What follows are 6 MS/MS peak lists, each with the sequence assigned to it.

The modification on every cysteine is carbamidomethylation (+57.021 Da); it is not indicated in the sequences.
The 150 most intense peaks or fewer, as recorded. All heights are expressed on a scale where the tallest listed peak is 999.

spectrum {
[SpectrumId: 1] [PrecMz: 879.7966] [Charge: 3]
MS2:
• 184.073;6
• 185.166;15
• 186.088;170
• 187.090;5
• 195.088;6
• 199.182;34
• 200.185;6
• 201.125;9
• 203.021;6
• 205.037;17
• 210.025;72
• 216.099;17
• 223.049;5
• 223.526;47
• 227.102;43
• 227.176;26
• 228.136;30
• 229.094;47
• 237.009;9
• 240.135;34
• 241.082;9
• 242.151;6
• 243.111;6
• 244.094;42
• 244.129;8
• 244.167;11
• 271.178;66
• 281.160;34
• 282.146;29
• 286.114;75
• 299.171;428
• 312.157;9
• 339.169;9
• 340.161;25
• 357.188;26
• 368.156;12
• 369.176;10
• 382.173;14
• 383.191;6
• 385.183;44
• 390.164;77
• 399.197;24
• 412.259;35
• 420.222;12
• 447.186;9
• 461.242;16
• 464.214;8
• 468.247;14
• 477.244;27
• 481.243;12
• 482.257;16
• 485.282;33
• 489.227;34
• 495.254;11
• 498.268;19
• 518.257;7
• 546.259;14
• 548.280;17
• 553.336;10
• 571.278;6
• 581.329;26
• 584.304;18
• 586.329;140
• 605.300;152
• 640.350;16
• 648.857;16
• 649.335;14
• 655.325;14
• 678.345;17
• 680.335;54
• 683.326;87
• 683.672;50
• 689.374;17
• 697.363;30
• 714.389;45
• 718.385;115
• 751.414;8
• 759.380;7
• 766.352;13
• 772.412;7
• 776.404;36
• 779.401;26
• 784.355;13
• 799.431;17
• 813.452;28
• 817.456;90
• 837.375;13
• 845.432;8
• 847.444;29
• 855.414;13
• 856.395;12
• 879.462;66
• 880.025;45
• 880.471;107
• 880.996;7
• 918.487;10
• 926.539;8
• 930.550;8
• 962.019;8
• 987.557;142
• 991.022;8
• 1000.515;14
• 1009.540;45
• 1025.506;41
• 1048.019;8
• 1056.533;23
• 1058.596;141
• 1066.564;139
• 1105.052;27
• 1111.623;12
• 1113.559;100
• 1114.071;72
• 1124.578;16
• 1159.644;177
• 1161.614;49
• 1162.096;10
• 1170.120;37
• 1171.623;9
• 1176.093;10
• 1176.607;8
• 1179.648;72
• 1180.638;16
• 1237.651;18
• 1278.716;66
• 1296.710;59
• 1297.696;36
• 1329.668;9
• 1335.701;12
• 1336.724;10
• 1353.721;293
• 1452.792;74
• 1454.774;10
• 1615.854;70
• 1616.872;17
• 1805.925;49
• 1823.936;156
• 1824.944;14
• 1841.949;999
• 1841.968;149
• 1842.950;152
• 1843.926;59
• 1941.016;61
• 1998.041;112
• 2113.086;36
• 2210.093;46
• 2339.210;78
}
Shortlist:
1. NALINNGVPEYVGHTAGLVIGAGGTSR - firm, 99%
PTMs: none
Cleavages seen: 20 of 26
Protein match: Pentafunctional AROM polypeptide (ARO1, P08566)
Peaks accounted for: 1841.949 = y19, 299.171 = b3, 1353.721 = y15, 1159.644 = y13, 186.088 = b2, 1823.936 = y19-H2O, 1842.950 = y19 13C, 605.300 = y7, 987.557 = y11, 1058.596 = y12, 718.385 = y8, 1998.041 = y21, 1113.559 = y23++, 817.456 = y9, 2339.210 = y24, 390.164 = int(PEY), 286.114 = int(NNG), 1452.792 = y16, 1615.854 = y17, 271.178 = a3, 1941.016 = y20, 1296.710 = y14, 680.335 = b7-NH3, 229.094 = int(NN), 385.183 = int(NNGV), 227.102 = int(PE), 1170.120 = y24++, 412.259 = b4, 281.160 = b3-H2O, 199.182 = int(LI-CO), 485.282 = y11-H2O++, 697.363 = b7, 228.136 = int(IN), 282.146 = b3-NH3, 1105.052 = y23-NH3++, 477.244 = y5, 227.176 = int(LI), 779.401 = b8-NH3, 399.197 = int(INNG), 1056.533 = y22++, 548.280 = y6, 216.099 = int(GGT), 648.857 = y14++, 1824.944 = y19-H2O 13C, 546.259 = int(PEYVG), 420.222 = y4, 1335.701 = y15-H2O, 845.432 = b17-H2O++, 962.019 = y20-H2O++, 991.022 = y21-NH3++, 383.191 = int(GVPE), 242.151 = int(AGL), 200.185 = int(LI-CO) 13C, 243.111 = int(GAGG), 195.088 = int(GH), 187.090 = b2 13C

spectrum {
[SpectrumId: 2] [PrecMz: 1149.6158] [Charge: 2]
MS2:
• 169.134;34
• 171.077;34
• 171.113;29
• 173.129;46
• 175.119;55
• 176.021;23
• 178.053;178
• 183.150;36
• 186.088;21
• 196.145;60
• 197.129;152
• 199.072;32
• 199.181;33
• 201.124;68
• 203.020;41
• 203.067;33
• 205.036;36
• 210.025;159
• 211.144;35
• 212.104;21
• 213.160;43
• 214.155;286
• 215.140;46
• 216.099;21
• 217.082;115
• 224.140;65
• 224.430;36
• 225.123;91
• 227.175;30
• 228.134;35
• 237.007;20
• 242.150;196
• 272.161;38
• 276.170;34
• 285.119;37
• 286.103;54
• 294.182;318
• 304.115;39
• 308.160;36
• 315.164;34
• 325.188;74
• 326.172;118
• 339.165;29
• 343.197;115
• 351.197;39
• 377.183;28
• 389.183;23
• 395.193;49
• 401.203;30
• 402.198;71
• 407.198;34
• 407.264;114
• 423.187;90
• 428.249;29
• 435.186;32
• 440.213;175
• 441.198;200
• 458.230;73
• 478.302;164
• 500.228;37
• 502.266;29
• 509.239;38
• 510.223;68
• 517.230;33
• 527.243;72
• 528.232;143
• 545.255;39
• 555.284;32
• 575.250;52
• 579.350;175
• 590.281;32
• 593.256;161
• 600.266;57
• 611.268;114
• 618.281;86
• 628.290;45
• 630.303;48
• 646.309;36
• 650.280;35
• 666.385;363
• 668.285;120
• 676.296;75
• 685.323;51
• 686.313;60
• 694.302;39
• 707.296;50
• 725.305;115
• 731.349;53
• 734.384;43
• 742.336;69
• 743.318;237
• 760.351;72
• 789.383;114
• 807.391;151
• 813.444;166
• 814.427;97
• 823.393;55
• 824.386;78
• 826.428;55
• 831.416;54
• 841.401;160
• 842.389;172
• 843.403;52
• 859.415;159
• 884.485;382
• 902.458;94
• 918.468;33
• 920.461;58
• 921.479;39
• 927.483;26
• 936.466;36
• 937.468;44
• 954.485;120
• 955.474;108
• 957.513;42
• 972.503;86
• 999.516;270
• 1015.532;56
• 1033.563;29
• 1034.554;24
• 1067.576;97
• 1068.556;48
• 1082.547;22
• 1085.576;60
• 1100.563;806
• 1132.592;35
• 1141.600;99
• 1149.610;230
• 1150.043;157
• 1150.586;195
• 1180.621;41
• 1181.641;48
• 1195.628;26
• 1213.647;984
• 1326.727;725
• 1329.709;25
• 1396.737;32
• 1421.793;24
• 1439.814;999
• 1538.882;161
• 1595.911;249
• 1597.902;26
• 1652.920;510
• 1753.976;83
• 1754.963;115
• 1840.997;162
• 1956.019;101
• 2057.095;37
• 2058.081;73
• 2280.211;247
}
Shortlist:
1. QLTDSTGGVLLLTDAFSTAIFK - firm, 99%
PTMs: none
Cleavages seen: 19 of 21
Protein match: Protein transport protein SEC23 (SEC23, P15303)
Peaks accounted for: 1439.814 = y13, 1213.647 = y11, 1100.563 = y10, 1326.727 = y12, 1652.920 = y16, 884.485 = y8, 666.385 = y6, 294.182 = y2, 214.155 = a2, 999.516 = y9, 1595.911 = y15, 743.318 = b8-NH3, 1149.610 = p++, 441.198 = b4-NH3, 242.150 = b2, 440.213 = b4-H2O, 579.350 = y5, 842.389 = b9-NH3, 813.444 = y7, 478.302 = y4, 1840.997 = y18, 1538.882 = y14, 841.401 = b9-H2O, 859.415 = b9, 197.129 = int(LT-H2O), 528.232 = b5-NH3, 954.485 = b10-H2O, 326.172 = b3-NH3, 217.082 = int(TD), 343.197 = b3, 407.264 = y3, 955.474 = b10-NH3, 1956.019 = y19, 1067.576 = b11-H2O, 225.123 = b2-NH3, 972.503 = b10, 1753.976 = y17, 325.188 = b3-H2O, 458.230 = b4, 527.243 = b5-H2O, 760.351 = b8, 742.336 = b8-H2O, 224.140 = b2-H2O, 1085.576 = b11, 286.103 = int(TDS-H2O), 831.416 = a9, 685.323 = b7-H2O, 1068.556 = b11-NH3, 1181.641 = b12-NH3, 215.140 = int(LT), 628.290 = b6-H2O, 213.160 = int(VL), 304.115 = int(TDS), 545.255 = b5, 2057.095 = y20, 646.309 = b6, 276.170 = y2-H2O, 315.164 = int(TGGV), 199.181 = int(LL-CO), 203.067 = int(DS), 199.072 = int(TD-H2O), 435.186 = int(TDAF), 1396.737 = b14-H2O, 227.175 = int(LL), 401.203 = int(LTDA), 1195.628 = y11-H2O, 1421.793 = y13-H2O, 1082.547 = y10-H2O, 216.099 = int(TGG)

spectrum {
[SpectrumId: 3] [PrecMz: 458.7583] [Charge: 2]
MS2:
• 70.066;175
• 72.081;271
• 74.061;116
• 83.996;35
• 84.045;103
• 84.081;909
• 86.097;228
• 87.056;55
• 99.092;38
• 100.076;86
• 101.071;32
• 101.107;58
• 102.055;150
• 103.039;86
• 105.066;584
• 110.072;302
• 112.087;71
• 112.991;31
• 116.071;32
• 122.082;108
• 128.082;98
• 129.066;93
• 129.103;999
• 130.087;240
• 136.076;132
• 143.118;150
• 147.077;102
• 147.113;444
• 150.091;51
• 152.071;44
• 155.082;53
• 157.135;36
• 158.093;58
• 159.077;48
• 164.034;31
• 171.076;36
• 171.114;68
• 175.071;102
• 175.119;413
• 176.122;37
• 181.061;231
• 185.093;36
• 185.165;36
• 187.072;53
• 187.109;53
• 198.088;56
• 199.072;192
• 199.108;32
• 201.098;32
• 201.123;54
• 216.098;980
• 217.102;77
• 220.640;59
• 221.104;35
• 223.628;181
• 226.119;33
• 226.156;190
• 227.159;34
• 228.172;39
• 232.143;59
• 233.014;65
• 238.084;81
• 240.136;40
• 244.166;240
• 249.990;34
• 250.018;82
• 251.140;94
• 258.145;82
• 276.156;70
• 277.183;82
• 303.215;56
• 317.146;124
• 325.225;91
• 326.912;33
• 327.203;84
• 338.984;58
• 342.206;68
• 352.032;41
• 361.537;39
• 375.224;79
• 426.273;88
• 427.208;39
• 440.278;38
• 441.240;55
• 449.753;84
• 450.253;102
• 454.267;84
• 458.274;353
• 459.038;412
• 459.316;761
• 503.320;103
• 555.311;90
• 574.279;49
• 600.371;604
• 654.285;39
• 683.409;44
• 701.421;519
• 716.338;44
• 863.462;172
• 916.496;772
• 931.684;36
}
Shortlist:
1. SQTPKVEK - firm, 99%
PTMs: none
Cleavages seen: 6 of 7
Protein match: Small ribosomal subunit protein eS30A (RPS30A, P0CX33)
Peaks accounted for: 129.103 = y1-H2O, 216.098 = b2, 84.081 = imm(K-NH3), 600.371 = y5, 701.421 = y6, 147.113 = y1, 72.081 = imm(V), 130.087 = y1-NH3, 199.072 = b2-NH3, 70.066 = imm(P), 102.055 = imm(E), 317.146 = b3, 74.061 = imm(T), 84.045 = imm(E-H2O), 503.320 = y4, 325.225 = int(PKV), 426.273 = int(TPKV), 449.753 = p-H2O++, 454.267 = int(PKVE), 327.203 = int(TPK), 258.145 = y2-H2O, 375.224 = y3, 217.102 = b2 13C, 276.156 = y2, 342.206 = y6-H2O++, 101.107 = imm(K), 198.088 = b2-H2O, 683.409 = y6-H2O, 101.071 = imm(Q)

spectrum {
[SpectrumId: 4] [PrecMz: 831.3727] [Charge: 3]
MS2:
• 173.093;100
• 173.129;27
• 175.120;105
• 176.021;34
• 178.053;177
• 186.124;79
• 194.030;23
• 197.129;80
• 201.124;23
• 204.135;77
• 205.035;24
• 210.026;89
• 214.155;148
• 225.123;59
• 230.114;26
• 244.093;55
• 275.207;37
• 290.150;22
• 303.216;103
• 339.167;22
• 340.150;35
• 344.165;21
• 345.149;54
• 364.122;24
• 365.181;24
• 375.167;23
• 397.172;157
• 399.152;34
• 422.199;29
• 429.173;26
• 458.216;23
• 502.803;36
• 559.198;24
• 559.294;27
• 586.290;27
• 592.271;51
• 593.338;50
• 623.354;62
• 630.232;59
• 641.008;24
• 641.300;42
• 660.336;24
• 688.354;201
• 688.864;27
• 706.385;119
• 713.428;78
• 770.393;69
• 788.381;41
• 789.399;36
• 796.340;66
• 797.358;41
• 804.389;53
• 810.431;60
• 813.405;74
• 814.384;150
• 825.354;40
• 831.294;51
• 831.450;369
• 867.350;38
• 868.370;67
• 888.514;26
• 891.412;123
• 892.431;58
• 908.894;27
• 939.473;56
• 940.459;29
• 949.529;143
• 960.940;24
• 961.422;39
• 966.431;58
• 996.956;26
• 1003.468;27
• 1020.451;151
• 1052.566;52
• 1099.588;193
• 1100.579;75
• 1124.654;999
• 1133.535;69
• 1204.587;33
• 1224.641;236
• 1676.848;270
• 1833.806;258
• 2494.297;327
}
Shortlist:
1. QIDGASSPSSNEDALESDNNEKGK - good, 90%
PTMs: none
Cleavages seen: 9 of 23
Protein match: Polyamine transporter 3 (TPO3, Q06451)
Peaks accounted for: 1833.806 = y17, 397.172 = b4-NH3, 1020.451 = y9, 214.155 = a2, 891.412 = y8, 186.124 = y2-H2O, 204.135 = y2, 1133.535 = y10, 225.123 = b2-NH3, 630.232 = int(PSSNED), 244.093 = int(DGA), 804.389 = y7, 641.300 = b7-H2O, 825.354 = y15++, 340.150 = b3-NH3, 1204.587 = y11, 908.894 = y17-NH3++, 960.940 = y18++, 339.167 = b3-H2O

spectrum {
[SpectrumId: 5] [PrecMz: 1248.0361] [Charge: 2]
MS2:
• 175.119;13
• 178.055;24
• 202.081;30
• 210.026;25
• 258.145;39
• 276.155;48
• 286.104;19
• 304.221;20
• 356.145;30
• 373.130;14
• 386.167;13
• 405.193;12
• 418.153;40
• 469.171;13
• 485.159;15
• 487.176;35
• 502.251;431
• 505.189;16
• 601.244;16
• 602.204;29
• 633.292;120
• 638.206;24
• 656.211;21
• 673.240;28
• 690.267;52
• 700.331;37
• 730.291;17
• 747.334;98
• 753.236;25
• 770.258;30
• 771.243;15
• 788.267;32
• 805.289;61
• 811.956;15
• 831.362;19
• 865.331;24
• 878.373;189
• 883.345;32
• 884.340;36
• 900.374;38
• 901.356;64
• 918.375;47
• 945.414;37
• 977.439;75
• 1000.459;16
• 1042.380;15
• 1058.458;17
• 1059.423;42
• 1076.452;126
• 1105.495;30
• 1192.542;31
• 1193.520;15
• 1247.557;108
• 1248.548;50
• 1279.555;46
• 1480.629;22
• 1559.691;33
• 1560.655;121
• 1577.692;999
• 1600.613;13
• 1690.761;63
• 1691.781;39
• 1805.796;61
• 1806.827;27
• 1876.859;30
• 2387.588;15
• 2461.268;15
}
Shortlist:
1. SSENSNADLPSNSSQVMNMPEEK - firm, 99%
PTMs: none
Cleavages seen: 17 of 22
Protein match: Low-affinity glucose transporter HXT3 (HXT3, P32466)
Peaks accounted for: 1577.692 = y14, 502.251 = y4, 878.373 = y7, 1560.655 = y14-NH3, 633.292 = y5, 747.334 = y6, 977.439 = y8, 901.356 = b9-NH3, 1690.761 = y15, 1805.796 = y16, 805.289 = b8, 690.267 = b7, 276.155 = y2, 918.375 = b9, 1279.555 = y11, 418.153 = b4, 258.145 = y2-H2O, 900.374 = b9-H2O, 487.176 = b5-H2O, 1559.691 = y14-H2O, 788.267 = b8-NH3, 1192.542 = y10, 1105.495 = y9, 356.145 = int(PEE), 202.081 = int(NS), 1876.859 = y17, 602.204 = b6-NH3, 673.240 = b7-NH3, 1480.629 = y13, 286.104 = b3-H2O, 730.291 = y6-NH3, 505.189 = b5, 386.167 = int(PSNS), 405.193 = y3

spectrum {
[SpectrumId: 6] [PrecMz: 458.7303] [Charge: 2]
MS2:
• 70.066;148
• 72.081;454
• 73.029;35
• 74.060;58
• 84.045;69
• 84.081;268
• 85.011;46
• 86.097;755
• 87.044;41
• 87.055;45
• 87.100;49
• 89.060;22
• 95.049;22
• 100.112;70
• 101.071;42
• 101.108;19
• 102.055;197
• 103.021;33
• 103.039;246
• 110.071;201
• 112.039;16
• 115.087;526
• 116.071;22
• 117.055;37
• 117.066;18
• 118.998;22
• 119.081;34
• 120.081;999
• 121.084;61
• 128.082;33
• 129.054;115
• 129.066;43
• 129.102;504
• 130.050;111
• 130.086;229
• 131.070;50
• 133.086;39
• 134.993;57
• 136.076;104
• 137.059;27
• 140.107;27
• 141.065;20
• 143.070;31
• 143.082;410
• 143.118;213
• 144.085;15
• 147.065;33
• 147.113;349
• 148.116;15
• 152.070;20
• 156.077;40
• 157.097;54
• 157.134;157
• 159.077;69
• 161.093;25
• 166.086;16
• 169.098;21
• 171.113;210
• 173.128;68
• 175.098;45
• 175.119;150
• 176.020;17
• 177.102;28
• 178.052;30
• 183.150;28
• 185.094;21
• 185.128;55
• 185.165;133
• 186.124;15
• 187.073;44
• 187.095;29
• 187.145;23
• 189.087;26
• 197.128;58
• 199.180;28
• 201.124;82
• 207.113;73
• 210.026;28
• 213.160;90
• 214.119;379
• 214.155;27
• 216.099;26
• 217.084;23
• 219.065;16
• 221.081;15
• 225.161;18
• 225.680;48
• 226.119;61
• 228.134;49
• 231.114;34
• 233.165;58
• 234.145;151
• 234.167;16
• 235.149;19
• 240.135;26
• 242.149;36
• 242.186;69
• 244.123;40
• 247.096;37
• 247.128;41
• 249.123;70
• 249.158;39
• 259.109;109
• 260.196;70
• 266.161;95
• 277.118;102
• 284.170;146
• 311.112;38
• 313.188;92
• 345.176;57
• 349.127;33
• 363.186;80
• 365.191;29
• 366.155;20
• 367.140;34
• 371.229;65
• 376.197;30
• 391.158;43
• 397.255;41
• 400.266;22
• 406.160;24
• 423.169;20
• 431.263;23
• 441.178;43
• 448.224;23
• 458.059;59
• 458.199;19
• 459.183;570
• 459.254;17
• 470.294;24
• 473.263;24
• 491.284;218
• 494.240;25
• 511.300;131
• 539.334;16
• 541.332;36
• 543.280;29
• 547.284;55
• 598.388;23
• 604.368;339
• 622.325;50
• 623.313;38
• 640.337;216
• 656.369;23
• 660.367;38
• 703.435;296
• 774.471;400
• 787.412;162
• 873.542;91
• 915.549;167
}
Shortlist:
1. [+42.0106]-SFENLHK - firm, 99%
PTMs: acetylation on the N-terminus
Cleavages seen: 6 of 6
Protein match: Putative glucokinase-2 (EMI2, Q04409)
Peaks accounted for: 120.081 = imm(F), 86.097 = imm(L/I), 129.102 = y1-H2O, 147.113 = y1, 84.081 = imm(K-NH3), 130.086 = y1-NH3, 640.337 = y5, 110.071 = imm(H), 102.055 = a1, 787.412 = y6, 284.170 = y2, 511.300 = y4, 130.050 = b1, 259.109 = b2-H2O, 277.118 = b2, 266.161 = y2-H2O, 249.123 = a2, 84.045 = imm(E-H2O), 121.084 = imm(F) 13C, 622.325 = y5-H2O, 87.100 = imm(L/I) 13C, 87.055 = imm(N), 391.158 = int(FEN), 397.255 = y3, 623.313 = y5-NH3, 365.191 = int(NLH), 406.160 = b3, 101.108 = imm(K), 148.116 = y1 13C

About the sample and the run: The study covers Chlamydomonas reinhardtii and Saccharomyces cerevisiae. Yeast grown in full glucose medium, glass-bead lysis, GFP-Trap pull-down, on-bead trypsin digest, C18 stage tips; 30 cm C18 column, 90 min gradient, Q Exactive HF, data-dependent top15 HCD. Protease: trypsin. Measurements were performed with Q Exactive HF as the instrument. The peak lists were processed by MaxQuant, which moves fragments of known charge to their 1+ m/z.